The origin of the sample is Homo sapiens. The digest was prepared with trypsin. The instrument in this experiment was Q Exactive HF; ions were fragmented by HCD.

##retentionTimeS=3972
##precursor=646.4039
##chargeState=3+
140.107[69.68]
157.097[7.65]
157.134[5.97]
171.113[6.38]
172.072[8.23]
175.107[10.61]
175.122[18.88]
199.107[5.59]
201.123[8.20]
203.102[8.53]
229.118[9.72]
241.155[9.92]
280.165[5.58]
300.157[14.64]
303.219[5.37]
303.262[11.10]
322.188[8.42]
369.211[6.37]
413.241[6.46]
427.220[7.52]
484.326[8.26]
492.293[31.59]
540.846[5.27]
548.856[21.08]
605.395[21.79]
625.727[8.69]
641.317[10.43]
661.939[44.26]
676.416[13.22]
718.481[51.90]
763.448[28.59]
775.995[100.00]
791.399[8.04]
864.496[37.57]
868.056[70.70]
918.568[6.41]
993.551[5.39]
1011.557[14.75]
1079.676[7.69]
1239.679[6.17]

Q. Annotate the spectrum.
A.
775.995 → y13++
868.056 → y14++
718.481 → y12++
661.939 → y11++
605.395 → y10++
548.856 → y9++
175.122 → y1
300.157 → int(K(prop)D)
175.107 → a2
229.118 → int(DI)
203.102 → b2
484.326 → y4
201.123 → int(DI-CO)
1079.676 → y9-NH3
413.241 → int(K(prop)DI)
918.568 → y15++
369.211 → b3-H2O

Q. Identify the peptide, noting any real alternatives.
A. TTK(prop)DIILPFRVIPLVR
Probability correct: 0.90

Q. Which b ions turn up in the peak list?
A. b2.

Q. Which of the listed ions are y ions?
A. y1, y4, y9, y10, y11, y12, y13, y14 and y15.

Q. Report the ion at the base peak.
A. Ion y13++ is the peak at m/z 775.995: the last 13 residues (DIILPFRVIPLVR), charge 2+.